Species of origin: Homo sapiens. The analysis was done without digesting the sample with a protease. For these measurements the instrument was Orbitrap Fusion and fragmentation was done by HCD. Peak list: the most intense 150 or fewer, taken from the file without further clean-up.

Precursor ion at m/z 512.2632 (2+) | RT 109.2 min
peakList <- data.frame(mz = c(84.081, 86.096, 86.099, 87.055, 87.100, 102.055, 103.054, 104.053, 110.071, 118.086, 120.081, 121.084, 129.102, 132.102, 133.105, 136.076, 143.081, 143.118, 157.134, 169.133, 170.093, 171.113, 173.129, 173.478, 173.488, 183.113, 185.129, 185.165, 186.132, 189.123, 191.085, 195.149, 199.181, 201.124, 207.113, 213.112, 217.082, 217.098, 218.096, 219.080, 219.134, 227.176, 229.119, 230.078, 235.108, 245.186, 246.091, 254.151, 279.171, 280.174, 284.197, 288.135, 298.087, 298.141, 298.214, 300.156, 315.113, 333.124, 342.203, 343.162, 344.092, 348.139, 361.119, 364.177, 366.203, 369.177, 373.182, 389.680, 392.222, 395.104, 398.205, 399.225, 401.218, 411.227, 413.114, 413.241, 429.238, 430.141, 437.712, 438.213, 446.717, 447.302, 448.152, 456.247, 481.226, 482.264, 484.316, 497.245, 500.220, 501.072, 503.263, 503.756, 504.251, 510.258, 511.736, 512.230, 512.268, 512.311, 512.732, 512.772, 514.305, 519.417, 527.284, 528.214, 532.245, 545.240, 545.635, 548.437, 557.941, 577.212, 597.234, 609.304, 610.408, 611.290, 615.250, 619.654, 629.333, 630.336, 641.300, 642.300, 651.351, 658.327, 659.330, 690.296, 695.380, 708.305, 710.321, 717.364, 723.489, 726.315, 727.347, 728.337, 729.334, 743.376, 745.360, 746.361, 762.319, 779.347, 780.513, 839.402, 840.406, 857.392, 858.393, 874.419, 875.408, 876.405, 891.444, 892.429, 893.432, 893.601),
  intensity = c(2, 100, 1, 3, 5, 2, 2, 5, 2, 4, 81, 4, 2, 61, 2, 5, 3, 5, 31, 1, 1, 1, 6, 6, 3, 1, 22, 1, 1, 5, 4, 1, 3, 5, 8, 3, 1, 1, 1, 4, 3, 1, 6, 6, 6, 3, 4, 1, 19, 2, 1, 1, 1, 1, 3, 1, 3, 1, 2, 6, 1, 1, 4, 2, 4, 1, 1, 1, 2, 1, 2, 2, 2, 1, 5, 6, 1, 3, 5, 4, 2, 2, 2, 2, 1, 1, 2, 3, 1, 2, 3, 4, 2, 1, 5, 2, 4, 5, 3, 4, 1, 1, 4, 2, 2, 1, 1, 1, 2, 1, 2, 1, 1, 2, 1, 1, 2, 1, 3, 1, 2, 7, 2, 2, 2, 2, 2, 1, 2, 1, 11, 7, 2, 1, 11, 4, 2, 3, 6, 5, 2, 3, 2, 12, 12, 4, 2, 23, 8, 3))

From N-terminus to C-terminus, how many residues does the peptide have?
9 amino acid residues.

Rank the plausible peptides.
ALLDNMSFL (99%)

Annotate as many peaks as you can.
imm(L/I) (86.096) | imm(N) (87.055) | imm(L/I) isotope (87.100) | imm(M) (104.053) | imm(F) (120.081) | imm(F) isotope (121.084) | y1 (132.102) | y1 isotope (133.105) | a2 (157.134) | b2 (185.129) | b2 isotope (186.132) | int MS-CO (191.085) | int LL-CO (199.181) | int LD-CO (201.124) | int SF-CO (207.113) | int SF-H2O (217.098) | int NM-CO (218.096) | int MS (219.080) | int LL (227.176) | int LD (229.119) | int DN (230.078) | int SF (235.108) | int NM (246.091) | y2 (279.171) | y2 isotope (280.174) | b3 (298.214) | int NMS-H2O (315.113) | int NMS (333.124) | int LLD (342.203) | int LDN (343.162) | int DNM (361.119) | y3 (366.203) | b4 (413.241) | int DNMS (448.152) | int LLDN (456.247) | y4 (497.245) | prec-H2O 2+ (503.263) | prec-NH3 2+ (503.756) | b5-NH3 (510.258) | prec 2+ (512.268) | prec 2+ isotope (512.772) | b5 (527.284) | y5 (611.290) | b6-NH3 (641.300) | b6-NH3 isotope (642.300) | b6 (658.327) | b6 isotope (659.330) | y6-H2O (708.305) | a7 (717.364) | y6 (726.315) | b7-H2O (727.347) | b7-NH3 (728.337) | b7-NH3 isotope (729.334) | b7 (745.360) | b7 isotope (746.361) | y7 (839.402) | y7 isotope (840.406) | b8-H2O (874.419) | b8-NH3 (875.408) | b8-NH3 isotope (876.405) | b8 (892.429) | b8 isotope (893.432)

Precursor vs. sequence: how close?
The mass error is +1.2 ppm, as the calculated m/z is 512.2626.